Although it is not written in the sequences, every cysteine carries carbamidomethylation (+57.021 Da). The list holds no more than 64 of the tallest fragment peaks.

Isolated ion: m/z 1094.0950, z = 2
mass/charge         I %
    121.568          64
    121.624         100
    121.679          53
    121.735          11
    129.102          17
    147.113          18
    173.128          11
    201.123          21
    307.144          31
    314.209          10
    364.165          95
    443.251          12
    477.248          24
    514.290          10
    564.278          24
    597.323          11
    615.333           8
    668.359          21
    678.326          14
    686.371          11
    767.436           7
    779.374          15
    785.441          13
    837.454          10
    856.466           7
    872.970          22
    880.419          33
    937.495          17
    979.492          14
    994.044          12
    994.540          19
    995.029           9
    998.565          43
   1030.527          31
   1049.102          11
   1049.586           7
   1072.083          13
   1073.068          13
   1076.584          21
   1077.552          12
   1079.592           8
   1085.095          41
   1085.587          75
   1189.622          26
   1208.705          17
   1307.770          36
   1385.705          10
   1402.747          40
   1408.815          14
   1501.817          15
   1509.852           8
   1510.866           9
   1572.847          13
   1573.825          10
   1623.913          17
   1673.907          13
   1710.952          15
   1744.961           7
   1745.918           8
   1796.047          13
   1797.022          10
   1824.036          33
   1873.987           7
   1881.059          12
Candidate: SLIEATAVGRPIVTTNSIGCK
How sure: very high
Precursor error: +1.2 ppm
Share of listed intensity explained: 70%
Bond coverage: 17 of 20
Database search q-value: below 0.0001
Order not shown by the fragments: S1-L2, G9-R10, P11-I12
What each peak is:
364.165,y3
1085.587,p-NH3²⁺
998.565,b10
1085.095,p-H2O²⁺
1402.747,y13
1307.770,b13
1824.036,b18
880.419,y8
307.144,y2
1189.622,y11
564.278,y5
477.248,y4
872.970,y17²⁺
201.123,b2
668.359,b7-H2O
994.540,y19²⁺ isotope
147.113,y1
1208.705,b12
129.102,y1-H2O
1623.913,b16
937.495,y18²⁺
779.374,y7
1501.817,y14
1710.952,b17
979.492,y9
678.326,y6
1408.815,b14
1572.847,y15
1673.907,y16
785.441,b8
1881.059,b19
994.044,y19²⁺
443.251,b4
173.128,a2
597.323,b6-H2O
686.371,b7
514.290,b5
314.209,b3
1385.705,y13-NH3
837.454,y16²⁺
1510.866,b15 isotope
1509.852,b15
615.333,b6
1873.987,y18
767.436,b8-H2O
1744.961,y17

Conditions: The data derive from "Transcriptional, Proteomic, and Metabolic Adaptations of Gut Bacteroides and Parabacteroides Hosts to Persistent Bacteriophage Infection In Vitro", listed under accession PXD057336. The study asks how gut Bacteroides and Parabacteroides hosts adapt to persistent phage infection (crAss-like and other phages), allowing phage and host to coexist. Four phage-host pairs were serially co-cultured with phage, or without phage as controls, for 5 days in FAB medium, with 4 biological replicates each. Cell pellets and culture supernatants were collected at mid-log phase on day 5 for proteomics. Digested with trypsin. Fragment spectra were generated by HCD and measured on Orbitrap Exploris 480.